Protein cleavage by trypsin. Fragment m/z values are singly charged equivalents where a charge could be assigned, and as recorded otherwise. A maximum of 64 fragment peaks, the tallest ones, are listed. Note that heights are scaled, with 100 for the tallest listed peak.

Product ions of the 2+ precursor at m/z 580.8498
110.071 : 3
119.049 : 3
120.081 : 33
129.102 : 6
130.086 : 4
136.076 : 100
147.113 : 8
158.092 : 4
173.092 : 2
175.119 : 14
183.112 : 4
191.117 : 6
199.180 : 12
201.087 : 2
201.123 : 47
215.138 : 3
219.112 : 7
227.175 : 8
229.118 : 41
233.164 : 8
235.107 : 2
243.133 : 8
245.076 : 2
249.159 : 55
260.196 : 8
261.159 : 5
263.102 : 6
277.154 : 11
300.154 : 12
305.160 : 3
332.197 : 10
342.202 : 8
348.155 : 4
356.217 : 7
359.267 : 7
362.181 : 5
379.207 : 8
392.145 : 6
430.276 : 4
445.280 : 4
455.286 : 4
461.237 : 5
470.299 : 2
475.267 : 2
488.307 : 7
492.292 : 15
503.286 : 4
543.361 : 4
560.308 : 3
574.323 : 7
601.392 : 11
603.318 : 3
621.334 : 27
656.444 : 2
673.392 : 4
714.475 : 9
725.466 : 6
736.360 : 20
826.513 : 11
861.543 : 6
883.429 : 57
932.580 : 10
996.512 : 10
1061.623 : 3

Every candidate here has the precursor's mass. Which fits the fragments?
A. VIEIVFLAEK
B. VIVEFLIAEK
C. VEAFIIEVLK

It's C: VEAFIIEVLK. b and y ions with a match: 4 for A, 2 for B and 13 for C.

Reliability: secure
Peak identities: a2 at 201.123; b2 at 229.118; Imm-F at 120.081; b3 at 300.154; y5 at 601.392; y8 at 932.580; AFI internal at 332.197; y6 at 714.475; IEV internal at 342.202; y2 at 260.196; y1 at 147.113; y4 at 488.307; y3 at 359.267; IIE internal at 356.217; y1-H2O at 129.102; y7 at 861.543; EAFI internal at 461.237; IIEV internal at 455.286; FIIE internal at 503.286; b6 at 673.392; AFII internal at 445.280; y1-NH3 at 130.086; EAF internal at 348.155; y9 at 1061.623; b5 at 560.308; y4-H2O at 470.299